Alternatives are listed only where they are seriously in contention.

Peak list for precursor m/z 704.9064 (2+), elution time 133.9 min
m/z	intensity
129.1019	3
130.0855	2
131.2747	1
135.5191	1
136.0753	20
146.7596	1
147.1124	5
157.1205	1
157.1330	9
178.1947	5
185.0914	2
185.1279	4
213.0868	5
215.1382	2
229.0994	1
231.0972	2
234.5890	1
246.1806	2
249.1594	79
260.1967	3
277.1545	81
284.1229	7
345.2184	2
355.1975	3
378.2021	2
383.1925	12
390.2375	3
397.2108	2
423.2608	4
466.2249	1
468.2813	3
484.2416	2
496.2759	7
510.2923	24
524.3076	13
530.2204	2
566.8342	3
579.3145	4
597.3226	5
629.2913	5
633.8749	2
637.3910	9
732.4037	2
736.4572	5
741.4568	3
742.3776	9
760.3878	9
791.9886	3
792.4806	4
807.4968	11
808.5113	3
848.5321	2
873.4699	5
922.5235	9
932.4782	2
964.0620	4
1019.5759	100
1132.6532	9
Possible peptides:
* YLIPDAVITYIK (0.99)
Modifications: none; Chemical formula: C69H109N13O18; Theoretical neutral mass: 1407.8014 Da; Intensity explained: 81%; Bonds covered: 10 of 11; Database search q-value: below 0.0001; Protein: Nicotinamide/nicotinic acid mononucleotide adenylyltransferase 3 (NMNAT3, Q96T66); Protein positions: 217-228; Organism: Homo sapiens; Residues the ladder does not order: Y1-L2
Assignments:
ion	m/z
y1 +K	147.1124
y2 +I	260.1967
y3 +Y	423.2608
y4 +T	524.3076
y5 +I	637.3910
y6 +V	736.4572
y7 +A	807.4968
y8 +D	922.5235
y9 +P	1019.5759
y9^2+	510.2923
y10 +I	1132.6532
y10^2+	566.8342
b2 +YL	277.1545
b3 +I	390.2375
y1-H2O	129.1019
y1-NH3	130.0855
a2	249.1594
PD-CO internal	185.0914
PD internal	213.0868
IT internal	215.1382
PDA internal	284.1229
ITY internal	378.2021
PDAV internal	383.1925
IPDA internal	397.2108
PDAVI internal	496.2759
PDAVIT internal	597.3226
imm Y	136.0753

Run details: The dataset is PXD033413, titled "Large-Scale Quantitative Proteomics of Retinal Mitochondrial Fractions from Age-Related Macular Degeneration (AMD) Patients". Sample: Homo sapiens. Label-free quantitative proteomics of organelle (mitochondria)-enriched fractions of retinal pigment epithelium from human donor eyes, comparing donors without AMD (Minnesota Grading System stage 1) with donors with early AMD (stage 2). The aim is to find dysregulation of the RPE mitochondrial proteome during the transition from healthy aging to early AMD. Conditions of this sample: material: retinal pigment epithelium, organelle-enriched fraction; clinical group: early AMD (Minnesota Grading System stage 2). The enzyme used for digestion was trypsin. Source instrument: Orbitrap Fusion Lumos.